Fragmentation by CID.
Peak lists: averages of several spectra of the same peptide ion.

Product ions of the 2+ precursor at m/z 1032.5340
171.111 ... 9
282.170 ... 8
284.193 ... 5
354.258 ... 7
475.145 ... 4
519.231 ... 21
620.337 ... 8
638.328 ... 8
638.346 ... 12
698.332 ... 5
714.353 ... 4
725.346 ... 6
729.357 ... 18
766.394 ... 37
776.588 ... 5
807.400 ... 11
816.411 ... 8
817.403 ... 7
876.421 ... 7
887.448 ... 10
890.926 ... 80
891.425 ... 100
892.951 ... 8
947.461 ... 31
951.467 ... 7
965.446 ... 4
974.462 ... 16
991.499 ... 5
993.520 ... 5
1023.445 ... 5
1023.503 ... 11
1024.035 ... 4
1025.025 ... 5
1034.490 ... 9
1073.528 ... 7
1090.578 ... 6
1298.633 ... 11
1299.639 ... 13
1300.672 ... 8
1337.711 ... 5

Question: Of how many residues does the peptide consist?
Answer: 21 residues long.

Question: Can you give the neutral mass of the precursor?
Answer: 2063.053 Da = 2 × (m/z − 1.00728).

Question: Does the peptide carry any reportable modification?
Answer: No modifications to list.

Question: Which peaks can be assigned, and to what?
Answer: [(519.23, "y5"), (729.36, "y7 +PI"), (816.41, "y8 +S"), (887.45, "y9 +A"), (974.46, "y10 +S"), (1073.53, "y11 +V"), (1298.63, "y13 +PQ"), (890.93, "y18++"), (947.46, "y19++ +I"), (171.11, "b2 +AV"), (284.19, "b3 +I"), (638.35, "b7"), (766.39, "b8 +Q"), (991.50, "b10 +PQ"), (1090.58, "b11 +V"), (620.34, "b7-H2O"), (1023.50, "prec-H2O++"), (817.40, "y8 13C"), (891.43, "y18++ 13C"), (1299.64, "y13 13C")]

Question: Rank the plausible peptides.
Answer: AVIPAGEQPQVSASPIGEDAK - firm, 99%